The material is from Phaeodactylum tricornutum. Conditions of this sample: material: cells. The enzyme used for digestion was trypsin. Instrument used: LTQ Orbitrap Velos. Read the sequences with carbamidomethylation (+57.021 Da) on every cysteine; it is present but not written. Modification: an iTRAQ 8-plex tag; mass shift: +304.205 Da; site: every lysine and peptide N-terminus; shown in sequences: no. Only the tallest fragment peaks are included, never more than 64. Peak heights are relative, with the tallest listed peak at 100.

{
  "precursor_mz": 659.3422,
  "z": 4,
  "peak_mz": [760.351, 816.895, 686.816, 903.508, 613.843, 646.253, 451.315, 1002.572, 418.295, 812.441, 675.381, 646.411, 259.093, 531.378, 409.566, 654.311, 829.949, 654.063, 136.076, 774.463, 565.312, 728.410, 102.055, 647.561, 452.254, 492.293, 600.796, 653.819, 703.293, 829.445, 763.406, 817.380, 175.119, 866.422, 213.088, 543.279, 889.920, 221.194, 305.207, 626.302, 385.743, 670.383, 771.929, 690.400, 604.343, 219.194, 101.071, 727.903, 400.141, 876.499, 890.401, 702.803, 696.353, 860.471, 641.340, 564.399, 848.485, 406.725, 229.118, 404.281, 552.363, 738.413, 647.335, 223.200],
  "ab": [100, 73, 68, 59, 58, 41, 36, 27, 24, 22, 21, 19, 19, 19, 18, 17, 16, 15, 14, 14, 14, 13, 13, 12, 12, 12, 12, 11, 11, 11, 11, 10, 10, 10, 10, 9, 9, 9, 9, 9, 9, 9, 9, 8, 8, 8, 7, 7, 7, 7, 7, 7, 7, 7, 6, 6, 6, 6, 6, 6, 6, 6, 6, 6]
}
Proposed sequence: LLDQEVLFGDDCLHAQSTIR (confident, 99%)
Modified residues: only the fixed ones; Elemental formula: C107[13C]7H184N31[15N]O37S; Theoretical neutral mass: 2633.3426 Da; Precursor error: -1.1 ppm; Matched intensity: 50%; Bond coverage: 14 of 19; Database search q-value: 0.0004; Source protein: Phosphoglycerate kinase (PTTT1_LOCUS21198, A0A8J9S5R0); Species: Phaeodactylum tricornutum
Peaks accounted for: 101.071 immonium Q, 102.055 immonium E, 175.119 y1, 229.118 internal LD, 406.725 y7^2, 418.295 b1, 531.378 b2, 543.279 y9^2, 600.796 y10^2, 604.343 y5, 646.411 b3, 675.381 y6, 686.816 y12^2, 760.351 y13^2, 774.463 b4, 812.441 y7, 816.895 y14^2, 866.422 y15^2, 903.508 b5, 1002.572 b6